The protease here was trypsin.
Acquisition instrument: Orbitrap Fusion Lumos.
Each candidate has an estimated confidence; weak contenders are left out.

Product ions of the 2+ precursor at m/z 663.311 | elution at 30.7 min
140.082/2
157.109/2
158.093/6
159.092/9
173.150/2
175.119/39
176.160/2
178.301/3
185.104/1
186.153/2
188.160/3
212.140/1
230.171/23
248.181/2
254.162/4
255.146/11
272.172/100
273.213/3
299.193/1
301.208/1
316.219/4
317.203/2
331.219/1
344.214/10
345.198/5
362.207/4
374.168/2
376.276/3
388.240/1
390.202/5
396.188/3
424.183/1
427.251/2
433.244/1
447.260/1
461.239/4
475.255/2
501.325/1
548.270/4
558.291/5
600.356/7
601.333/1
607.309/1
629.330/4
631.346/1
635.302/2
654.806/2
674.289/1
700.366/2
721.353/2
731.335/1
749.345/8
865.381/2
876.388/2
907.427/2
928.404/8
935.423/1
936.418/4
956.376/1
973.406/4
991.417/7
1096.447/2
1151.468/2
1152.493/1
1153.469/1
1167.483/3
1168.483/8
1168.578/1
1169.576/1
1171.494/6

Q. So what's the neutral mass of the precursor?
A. The expression (m/z − 1.00728) × 2 evaluates to 1324.607 Da.

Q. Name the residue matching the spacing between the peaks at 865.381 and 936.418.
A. That is a gap of 71.037, so it matches alanine (A) (residue mass 71.037).

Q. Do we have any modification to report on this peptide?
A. Yes, the peptide has a TMT 6/10/11-plex tag on the N-terminus and carbamidomethylation on C1.

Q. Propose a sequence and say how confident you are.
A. [+229.1629]-C[+57.0215]ASSNWSER (very high)

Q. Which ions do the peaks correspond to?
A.
ion	m/z
y1	175.119
whole tag	230.171
imm. W	159.092
b5	749.345
y1-NH3	158.093
b1	390.202
a1	362.207
b2	461.239
y8	936.418
b3	548.270
b4	635.302
y7	865.381
y1-H2O	157.109
a6	907.427
a5	721.353
y3-NH3	374.168
a2	433.244
b6	935.423
a4	607.309
b5-H2O	731.335
y5-NH3	674.289

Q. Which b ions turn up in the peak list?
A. b1, b2, b3, b4, b5 and b6.

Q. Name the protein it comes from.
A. CLIP-associating protein 1 (Clasp1, Q80TV8), residues 861 to 869 (shared; other genes: 1).

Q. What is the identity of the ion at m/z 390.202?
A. m/z 390.202: b1, the first residue (C), charge 1+.

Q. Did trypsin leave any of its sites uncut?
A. Count: 0.